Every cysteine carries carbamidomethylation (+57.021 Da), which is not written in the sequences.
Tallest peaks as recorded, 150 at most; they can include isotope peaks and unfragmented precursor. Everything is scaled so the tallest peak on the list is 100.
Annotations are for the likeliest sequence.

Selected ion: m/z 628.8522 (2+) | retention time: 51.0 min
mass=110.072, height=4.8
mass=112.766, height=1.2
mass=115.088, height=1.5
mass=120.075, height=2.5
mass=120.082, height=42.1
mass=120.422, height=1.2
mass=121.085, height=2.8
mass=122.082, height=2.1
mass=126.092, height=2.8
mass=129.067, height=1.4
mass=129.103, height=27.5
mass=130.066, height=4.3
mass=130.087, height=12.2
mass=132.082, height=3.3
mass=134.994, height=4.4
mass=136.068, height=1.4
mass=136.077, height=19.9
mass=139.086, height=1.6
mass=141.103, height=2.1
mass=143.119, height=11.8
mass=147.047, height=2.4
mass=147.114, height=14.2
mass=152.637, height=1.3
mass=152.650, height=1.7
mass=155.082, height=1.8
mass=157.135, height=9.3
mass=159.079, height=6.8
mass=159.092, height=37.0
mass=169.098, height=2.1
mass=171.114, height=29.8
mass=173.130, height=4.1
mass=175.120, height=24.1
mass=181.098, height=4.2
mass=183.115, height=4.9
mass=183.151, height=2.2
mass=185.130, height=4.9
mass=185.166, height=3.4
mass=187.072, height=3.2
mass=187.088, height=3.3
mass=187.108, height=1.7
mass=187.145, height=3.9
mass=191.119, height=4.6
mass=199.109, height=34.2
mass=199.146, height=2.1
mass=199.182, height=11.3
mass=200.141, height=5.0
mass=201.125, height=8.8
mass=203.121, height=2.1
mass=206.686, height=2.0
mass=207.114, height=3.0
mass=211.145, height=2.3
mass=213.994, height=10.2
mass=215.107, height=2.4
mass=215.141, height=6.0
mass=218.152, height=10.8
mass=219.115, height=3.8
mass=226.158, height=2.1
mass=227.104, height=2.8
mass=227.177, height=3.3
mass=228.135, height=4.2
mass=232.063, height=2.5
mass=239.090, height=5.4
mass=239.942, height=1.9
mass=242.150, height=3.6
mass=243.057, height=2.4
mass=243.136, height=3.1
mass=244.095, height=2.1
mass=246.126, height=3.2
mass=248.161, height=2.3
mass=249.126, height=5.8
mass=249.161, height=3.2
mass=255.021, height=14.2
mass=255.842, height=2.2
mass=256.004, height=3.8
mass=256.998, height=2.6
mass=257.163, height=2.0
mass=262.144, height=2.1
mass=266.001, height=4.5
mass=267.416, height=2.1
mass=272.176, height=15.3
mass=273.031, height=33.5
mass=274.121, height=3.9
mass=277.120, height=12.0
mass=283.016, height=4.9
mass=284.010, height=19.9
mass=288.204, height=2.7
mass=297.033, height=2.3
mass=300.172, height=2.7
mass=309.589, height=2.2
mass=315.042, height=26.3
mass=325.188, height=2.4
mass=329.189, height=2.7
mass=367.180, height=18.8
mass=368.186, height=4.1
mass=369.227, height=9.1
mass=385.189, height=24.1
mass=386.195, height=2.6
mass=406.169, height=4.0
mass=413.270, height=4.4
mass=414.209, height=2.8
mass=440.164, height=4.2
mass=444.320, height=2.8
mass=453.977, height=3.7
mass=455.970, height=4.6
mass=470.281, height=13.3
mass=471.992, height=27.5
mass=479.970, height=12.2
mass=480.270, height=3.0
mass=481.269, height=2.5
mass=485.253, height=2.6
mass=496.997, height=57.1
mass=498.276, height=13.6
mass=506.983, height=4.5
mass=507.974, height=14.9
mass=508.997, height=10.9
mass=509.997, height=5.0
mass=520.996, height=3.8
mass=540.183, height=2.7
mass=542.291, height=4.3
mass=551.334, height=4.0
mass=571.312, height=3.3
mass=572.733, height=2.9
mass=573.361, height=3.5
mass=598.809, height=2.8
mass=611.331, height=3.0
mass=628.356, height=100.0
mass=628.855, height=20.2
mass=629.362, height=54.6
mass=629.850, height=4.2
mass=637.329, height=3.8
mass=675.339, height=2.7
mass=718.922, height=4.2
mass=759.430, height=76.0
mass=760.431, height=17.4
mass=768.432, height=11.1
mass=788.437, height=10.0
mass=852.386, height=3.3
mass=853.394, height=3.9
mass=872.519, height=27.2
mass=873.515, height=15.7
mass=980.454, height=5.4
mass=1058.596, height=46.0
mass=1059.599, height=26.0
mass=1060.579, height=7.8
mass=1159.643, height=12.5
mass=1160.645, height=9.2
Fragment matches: {"129.103": "y1-H2O", "130.087": "y1-NH3", "147.114": "y1", "159.092": "Imm-W", "171.114": "a2", "181.098": "b2-H2O", "199.109": "b2", "200.141": "y2-H2O", "201.125": "y2-NH3", "218.152": "y2", "367.180": "b3-H2O", "368.186": "b3-H2O isotope", "385.189": "b3", "386.195": "b3 isotope", "444.320": "y4", "470.281": "a4", "498.276": "b4", "573.361": "y5", "628.855": "p++", "759.430": "y7", "760.431": "y7 isotope", "872.519": "y8", "873.515": "y8 isotope", "1058.596": "y9", "1059.599": "y9 isotope", "1159.643": "y10", "1160.645": "y10 isotope"}
Peptide call: PTWLGEELLAK
Estimated probability: 99%
Modified residues: none
Molecular formula: C59H93N13O17
Calculated monoisotopic mass: 1255.6812 Da
Precursor mass error: +6.8 ppm
Share of listed intensity explained: 37%
From protein: Probable tRNA (uracil-O(2)-)-methyltransferase (TRMT44, Q8IYL2)
Residues: 267-277
Precursor neutral mass: 1255.690 Da
Order not fixed by the main ion series: G5-E6

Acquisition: The material is from Homo sapiens. Cleavage enzyme: trypsin. The technique used to fragment the peptides was HCD.